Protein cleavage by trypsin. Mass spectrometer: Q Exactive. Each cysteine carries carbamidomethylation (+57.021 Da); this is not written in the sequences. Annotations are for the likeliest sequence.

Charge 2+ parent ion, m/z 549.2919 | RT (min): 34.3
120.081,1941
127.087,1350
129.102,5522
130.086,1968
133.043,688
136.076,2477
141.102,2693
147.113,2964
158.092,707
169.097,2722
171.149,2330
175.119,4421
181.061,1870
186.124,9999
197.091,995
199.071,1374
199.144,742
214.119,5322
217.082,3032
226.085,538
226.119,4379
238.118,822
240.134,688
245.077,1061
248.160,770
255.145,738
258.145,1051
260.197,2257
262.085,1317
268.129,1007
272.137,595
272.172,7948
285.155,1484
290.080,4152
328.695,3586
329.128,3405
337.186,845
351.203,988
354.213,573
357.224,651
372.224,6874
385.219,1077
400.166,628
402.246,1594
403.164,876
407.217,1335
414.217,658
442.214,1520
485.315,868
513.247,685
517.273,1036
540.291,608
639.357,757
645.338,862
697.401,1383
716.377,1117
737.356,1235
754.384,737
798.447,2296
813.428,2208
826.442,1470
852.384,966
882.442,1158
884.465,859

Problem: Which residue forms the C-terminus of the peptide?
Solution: K (lysine).

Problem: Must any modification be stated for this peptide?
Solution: No, nothing to report.

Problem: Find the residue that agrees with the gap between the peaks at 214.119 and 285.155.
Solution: Gap: 71.036 | Match: alanine (A) | Residue mass: 71.037

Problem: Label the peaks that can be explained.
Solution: {"a2": 186.124, "y3": 372.224, "y1-H2O": 129.102, "b2": 214.119, "int. PAC": 329.128, "y1": 147.113, "y7": 813.428, "y1-NH3": 130.086, "int. PACL": 442.214, "b3": 285.155, "y7^2+": 407.217, "y6": 716.377, "y2-NH3": 258.145, "b3-NH3": 268.129, "b2-NH3": 197.091, "y5": 645.338, "y8": 884.465, "imm(C(cam))": 133.043, "int. APA": 240.134, "int. APAC": 400.166, "parent-H2O^2+": 540.291, "y3-H2O": 354.213}

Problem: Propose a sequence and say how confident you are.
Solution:
#1 NVAPACLPQK (99%)

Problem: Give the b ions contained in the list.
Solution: b2 and b3.

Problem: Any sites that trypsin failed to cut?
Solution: No, none.

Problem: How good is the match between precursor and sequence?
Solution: The computed m/z is 549.2922; the error is therefore -0.6 ppm.

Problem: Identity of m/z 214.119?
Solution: It is b2 at m/z 214.119: the first 2 residues (NV), charge 1+.